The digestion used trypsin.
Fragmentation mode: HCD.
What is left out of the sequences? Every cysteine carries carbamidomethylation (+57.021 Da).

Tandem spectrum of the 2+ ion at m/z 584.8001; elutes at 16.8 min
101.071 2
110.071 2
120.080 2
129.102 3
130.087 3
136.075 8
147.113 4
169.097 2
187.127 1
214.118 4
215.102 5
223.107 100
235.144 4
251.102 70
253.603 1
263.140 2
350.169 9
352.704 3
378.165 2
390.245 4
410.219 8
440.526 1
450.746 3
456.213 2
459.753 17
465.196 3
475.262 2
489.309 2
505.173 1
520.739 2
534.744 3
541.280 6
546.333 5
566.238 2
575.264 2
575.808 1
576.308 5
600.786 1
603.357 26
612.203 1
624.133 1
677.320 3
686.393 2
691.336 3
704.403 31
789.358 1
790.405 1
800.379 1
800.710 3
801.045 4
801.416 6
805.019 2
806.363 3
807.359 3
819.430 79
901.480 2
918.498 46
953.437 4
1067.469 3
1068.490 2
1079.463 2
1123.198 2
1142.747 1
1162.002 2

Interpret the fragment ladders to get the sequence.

The precursor has m/z 584.8001 and charge 2+, which gives a neutral mass of 1167.586 Da.

y fragments, read from the C-terminus, starting with one water and one proton (19.018):
y1 147.113: +128.095 = K
y3 390.245: +243.132 = perhaps D + K, or R + S (order unknown)
y4 489.309: +99.064 = V
y5 546.333: +57.024 = G
y6 603.357: +57.024 = G
y7 704.403: +101.046 = T
y8 819.430: +115.027 = D
y9 918.498: +99.068 = V
From the end of the y ladder to the whole peptide (MH+): 250.09 = perhaps S + Y (order unknown)

b series (read from the N-terminus; start 1.007, a proton):
b2 251.102: +250.095 = perhaps S + Y (order unknown)
b3 350.169: +99.067 = V
b4 465.196: +115.027 = D
b5 566.238: +101.042 = T

Reading, N- to C-terminus: {250.095}VDTGGV{243.132}K (unresolved stretches are given as masses).

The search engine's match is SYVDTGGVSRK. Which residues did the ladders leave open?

- SY: calculated 250.095, observed 250.095
- SR: calculated 243.133, observed 243.132
The whole peptide comes to 1167.588 Da, against 1167.586 measured.

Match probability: 0.99
Matched peaks:
a2	223.107
y8	819.430
b2	251.102
y9	918.498
y7	704.403
y6	603.357
y9++	459.753
b3	350.169
y8++	410.219
immonium Y	136.075
y10++	541.280
y8-H2O	801.416
int(VD)	215.102
y5	546.333
int(GGV)	214.118
y1	147.113
y3	390.245
int(YV-CO)	235.144
b4	465.196
y7++	352.704
y1-H2O	129.102
y9-H2O++	450.746
y1-NH3	130.087
y4	489.309
int(YVD)	378.165
y9-NH3	901.480
b5	566.238
y7-H2O	686.393
int(YV)	263.140